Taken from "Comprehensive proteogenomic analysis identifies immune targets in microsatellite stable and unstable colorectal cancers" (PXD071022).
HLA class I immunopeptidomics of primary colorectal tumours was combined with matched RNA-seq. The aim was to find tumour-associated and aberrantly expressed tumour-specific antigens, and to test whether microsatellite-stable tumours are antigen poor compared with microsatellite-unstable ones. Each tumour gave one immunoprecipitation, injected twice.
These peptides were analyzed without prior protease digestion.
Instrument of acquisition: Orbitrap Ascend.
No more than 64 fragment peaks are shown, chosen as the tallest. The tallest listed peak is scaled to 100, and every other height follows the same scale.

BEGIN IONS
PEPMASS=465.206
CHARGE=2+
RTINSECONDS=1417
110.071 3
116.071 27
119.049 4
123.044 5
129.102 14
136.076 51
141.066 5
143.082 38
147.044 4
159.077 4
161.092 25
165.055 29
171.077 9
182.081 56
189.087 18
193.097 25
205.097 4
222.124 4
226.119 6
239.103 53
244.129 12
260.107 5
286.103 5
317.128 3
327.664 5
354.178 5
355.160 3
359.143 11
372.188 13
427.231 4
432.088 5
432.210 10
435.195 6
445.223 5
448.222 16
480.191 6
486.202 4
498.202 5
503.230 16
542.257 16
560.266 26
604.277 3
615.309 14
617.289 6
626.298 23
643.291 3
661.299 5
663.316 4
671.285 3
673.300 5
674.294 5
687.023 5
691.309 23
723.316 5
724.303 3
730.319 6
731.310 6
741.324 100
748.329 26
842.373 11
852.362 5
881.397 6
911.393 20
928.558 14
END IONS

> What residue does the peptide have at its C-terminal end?
The residue is tyrosine (Y).

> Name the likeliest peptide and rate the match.
STDKQMGY
ID confidence: confident
Other candidates: none found

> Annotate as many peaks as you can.
y1: 182.08
y2: 239.10
y4: 498.20
y5: 626.30
y6: 741.32
y7: 842.37
b2: 189.09
b4: 432.21
b5: 560.27
b6: 691.31
b7: 748.33
y4-H2O: 480.19
y6-H2O: 723.32
y6-NH3: 724.30
b2-H2O: 171.08
b3-H2O: 286.10
b5-H2O: 542.26
b6-H2O: 673.30
b7-H2O: 730.32
b7-NH3: 731.31
a2: 161.09
a6: 663.32
internal-DK: 244.13
internal-QM: 260.11
internal-QMG: 317.13
internal-DKQ: 372.19
internal-KQMG: 445.22
internal-DKQM: 503.23
Imm-Y: 136.08

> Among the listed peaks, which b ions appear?
b2, b4, b5, b6 and b7.

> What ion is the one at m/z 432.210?
The ion observed at m/z 432.210 is b4. It represents the first 4 residues (STDK), charge 1+.